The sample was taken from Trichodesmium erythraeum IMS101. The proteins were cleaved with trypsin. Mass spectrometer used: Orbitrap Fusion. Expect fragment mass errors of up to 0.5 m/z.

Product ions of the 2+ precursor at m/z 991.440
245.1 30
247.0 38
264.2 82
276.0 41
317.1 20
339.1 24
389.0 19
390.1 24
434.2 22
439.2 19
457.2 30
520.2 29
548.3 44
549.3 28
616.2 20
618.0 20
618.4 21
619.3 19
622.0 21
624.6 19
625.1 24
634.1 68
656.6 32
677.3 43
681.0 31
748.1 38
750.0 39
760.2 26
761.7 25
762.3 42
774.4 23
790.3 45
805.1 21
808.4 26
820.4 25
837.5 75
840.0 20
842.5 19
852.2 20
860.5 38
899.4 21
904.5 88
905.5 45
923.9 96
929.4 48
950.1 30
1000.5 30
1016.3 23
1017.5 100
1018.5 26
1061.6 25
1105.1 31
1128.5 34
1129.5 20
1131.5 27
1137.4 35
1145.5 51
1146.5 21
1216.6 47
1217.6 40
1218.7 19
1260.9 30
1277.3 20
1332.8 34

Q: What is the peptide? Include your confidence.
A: QYDEDDAQLNLENGTTR
ID confidence: firm

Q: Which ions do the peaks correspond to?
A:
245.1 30 unknown
247.0 38 unknown
264.2 82 a2
276.0 41 y2
317.1 20 unknown
339.1 24 unknown
389.0 19 b3-H2O
390.1 24 b3-NH3
434.2 22 y4
439.2 19 unknown
457.2 30 unknown
520.2 29 unknown
548.3 44 y5
549.3 28 unknown
616.2 20 unknown
618.0 20 unknown
618.4 21 unknown
619.3 19 unknown
622.0 21 unknown
624.6 19 unknown
625.1 24 unknown
634.1 68 b5-NH3
656.6 32 unknown
677.3 43 y6
681.0 31 unknown
748.1 38 b6-H2O
750.0 39 unknown
760.2 26 unknown
761.7 25 unknown
762.3 42 unknown
774.4 23 unknown
790.3 45 y7
805.1 21 unknown
808.4 26 unknown
820.4 25 b7-NH3
837.5 75 b7
840.0 20 unknown
842.5 19 unknown
852.2 20 unknown
860.5 38 unknown
899.4 21 unknown
904.5 88 y8
905.5 45 y8 M+1
923.9 96 unknown
929.4 48 unknown
950.1 30 unknown
1000.5 30 y9-NH3
1016.3 23 unknown
1017.5 100 y9
1018.5 26 y9 M+1
1061.6 25 unknown
1105.1 31 unknown
1128.5 34 unknown
1129.5 20 unknown
1131.5 27 unknown
1137.4 35 unknown
1145.5 51 y10
1146.5 21 y10 M+1
1216.6 47 y11
1217.6 40 y11 M+1
1218.7 19 unknown
1260.9 30 unknown
1277.3 20 unknown
1332.8 34 unknown

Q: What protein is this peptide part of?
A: Ureidoglycolate hydrolase (Tery_0518, Q118V3), residues 35 to 51.